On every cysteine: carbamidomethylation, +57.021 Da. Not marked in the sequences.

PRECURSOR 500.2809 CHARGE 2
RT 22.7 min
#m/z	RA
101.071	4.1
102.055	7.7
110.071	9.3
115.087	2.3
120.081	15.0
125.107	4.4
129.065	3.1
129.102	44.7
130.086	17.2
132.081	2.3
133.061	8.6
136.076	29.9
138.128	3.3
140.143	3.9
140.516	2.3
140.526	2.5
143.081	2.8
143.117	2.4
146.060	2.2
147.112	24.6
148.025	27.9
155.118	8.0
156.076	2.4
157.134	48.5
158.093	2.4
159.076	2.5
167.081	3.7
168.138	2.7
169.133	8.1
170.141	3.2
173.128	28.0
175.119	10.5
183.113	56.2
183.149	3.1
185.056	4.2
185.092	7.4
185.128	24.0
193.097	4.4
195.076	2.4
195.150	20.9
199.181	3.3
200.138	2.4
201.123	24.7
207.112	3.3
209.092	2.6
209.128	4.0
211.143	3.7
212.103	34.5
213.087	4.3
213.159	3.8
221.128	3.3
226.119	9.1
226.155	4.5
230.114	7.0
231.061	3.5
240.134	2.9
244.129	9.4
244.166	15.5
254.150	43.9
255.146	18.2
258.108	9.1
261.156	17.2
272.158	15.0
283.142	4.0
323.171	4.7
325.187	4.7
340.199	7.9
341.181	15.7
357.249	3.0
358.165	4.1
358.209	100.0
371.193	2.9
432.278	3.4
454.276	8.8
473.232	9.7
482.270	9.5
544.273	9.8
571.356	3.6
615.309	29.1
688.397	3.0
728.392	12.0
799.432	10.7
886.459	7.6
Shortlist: {"LSAIAADPNK": "probable"}
Mods: none
Elemental formula: C43H74N12O15
Precursor mass error: +7.6 ppm
Share of listed intensity explained: 66%
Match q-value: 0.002
Protein match: ANIS5_cation-bd domain-containing protein (A0A7I5E7W5)
Location: 106-115
Measured neutral mass: 998.547 Da
Fragment assignments: internal AA-CO = 115.09, y1-H2O = 129.10, y1-NH3 = 130.09, internal AA = 143.08, y1 = 147.11, internal AI-CO = 157.13, internal SA = 159.08, a2 = 173.13, b2-H2O = 183.11, internal DP-CO = 185.09, internal AI = 185.13, b2 = 201.12, internal PN = 212.10, internal DP = 213.09, y2-NH3 = 244.13, a3 = 244.17, b3-H2O = 254.15, internal AAD = 258.11, y2 = 261.16, b3 = 272.16, y3-H2O = 340.20, y3-NH3 = 341.18, y3 = 358.21, internal IAAD = 371.19, y4 = 473.23, y5 = 544.27, y6 = 615.31, y7 = 728.39, y8 = 799.43, y9 = 886.46

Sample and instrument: Source species: Haemonchus contortus. Conditions of this sample: material: excretory-secretory products. Cleaved with trypsin. The fragmentation method was HCD, and the measurements were made on Q Exactive.